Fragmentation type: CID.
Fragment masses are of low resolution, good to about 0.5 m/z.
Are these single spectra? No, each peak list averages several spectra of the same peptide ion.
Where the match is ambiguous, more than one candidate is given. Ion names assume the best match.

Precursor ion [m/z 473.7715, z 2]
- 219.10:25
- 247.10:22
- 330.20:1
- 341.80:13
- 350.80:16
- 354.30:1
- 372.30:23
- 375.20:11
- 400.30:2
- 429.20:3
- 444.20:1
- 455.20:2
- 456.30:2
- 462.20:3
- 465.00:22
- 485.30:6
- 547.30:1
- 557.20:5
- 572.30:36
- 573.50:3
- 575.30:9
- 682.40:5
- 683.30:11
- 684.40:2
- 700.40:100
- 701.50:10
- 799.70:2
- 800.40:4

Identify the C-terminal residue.
That is lysine (K).

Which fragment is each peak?
372.30  y3 +PQK
485.30  y4 +L
572.30  y5 +S
700.40  y6 +Q
350.80  y6(2+)
247.10  b2 +FV
375.20  b3 +Q
462.20  b4 +S
575.30  b5 +L
800.40  b7 +PQ
682.40  y6-H2O
683.30  y6-NH3
341.80  y6-H2O(2+)
444.20  b4-H2O
557.20  b5-H2O
219.10  a2
465.00  precursor-H2O(2+)
684.40  y6-NH3+i
701.50  y6+i

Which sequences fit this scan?
#1 FVQSLPQK - 99%

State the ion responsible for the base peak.
Peak m/z 700.40 -> y6: the last 6 residues (QSLPQK), charge 1+.

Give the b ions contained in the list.
b2, b3, b4, b5 and b7.